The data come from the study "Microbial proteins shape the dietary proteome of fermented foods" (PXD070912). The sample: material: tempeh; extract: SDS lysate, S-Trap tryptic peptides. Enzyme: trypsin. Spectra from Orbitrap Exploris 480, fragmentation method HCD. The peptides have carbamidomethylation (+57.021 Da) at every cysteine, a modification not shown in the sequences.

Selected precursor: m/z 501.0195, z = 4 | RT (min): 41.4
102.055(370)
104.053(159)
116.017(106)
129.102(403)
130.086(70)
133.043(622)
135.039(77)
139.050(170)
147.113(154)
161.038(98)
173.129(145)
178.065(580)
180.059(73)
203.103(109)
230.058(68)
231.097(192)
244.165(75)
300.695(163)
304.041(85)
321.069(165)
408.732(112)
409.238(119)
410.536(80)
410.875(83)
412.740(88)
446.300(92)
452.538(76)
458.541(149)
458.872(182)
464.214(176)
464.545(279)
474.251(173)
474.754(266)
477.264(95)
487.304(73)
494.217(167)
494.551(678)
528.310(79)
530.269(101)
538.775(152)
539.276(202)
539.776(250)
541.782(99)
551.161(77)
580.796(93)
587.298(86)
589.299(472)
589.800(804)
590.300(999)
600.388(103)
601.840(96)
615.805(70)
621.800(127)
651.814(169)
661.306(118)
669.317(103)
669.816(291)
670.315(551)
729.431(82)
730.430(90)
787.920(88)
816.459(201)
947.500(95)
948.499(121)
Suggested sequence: KLQGENEEEEKGAIVTVK (low, 60%); alternatively none of these (low, 40%)
Observed mass: 2000.049 Da
What each peak is:
147.113 → y1
446.300 → y4
601.840 → y11 2+
587.298 → y16 3+
129.102 → y1-H2O
130.086 → y1-NH3
528.310 → y10-H2O 2+
539.276 → b5-NH3
102.055 → E immonium
Another precursor seems to contribute: CCTEMSELRSPK/3 at m/z 499.89, with y2 244.165, b2 321.069, b4 551.161, y6 729.431, y7 816.459, y8 947.500